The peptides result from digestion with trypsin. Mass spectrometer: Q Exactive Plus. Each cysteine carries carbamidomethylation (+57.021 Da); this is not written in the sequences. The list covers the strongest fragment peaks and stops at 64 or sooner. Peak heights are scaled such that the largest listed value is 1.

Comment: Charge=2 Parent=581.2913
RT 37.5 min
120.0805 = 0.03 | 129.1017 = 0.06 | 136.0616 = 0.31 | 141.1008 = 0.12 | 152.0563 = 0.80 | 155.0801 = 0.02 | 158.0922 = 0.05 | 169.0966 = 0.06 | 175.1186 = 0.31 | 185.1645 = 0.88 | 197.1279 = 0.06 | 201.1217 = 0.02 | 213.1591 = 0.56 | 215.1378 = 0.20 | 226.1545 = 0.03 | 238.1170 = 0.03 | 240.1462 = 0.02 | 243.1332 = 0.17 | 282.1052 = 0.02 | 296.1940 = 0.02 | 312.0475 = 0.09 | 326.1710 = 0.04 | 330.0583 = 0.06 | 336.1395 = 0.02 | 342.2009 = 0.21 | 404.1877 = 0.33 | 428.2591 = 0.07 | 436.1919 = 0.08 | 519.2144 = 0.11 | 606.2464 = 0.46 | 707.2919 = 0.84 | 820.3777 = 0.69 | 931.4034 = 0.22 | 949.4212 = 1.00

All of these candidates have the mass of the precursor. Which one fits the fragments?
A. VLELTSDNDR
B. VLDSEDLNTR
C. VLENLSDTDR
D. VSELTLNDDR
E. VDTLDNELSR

The answer is VLELTSDNDR, option A. Matching the b and y ions to the spectrum gives 9 for A, 3 for B, 5 for C, 2 for D and 1 for E.

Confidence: almost certain, 99%
Fragment annotation: y1-NH3 at 158.0922, y1 at 175.1186, a2 at 185.1645, internal-LT-H2O at 197.1279, b2 at 213.1591, internal-LT at 215.1378, internal-LE at 243.1332, b3 at 342.2009, y3 at 404.1877, y4 at 519.2144, y5 at 606.2464, y6 at 707.2919, y7 at 820.3777, y8-H2O at 931.4034, y8 at 949.4212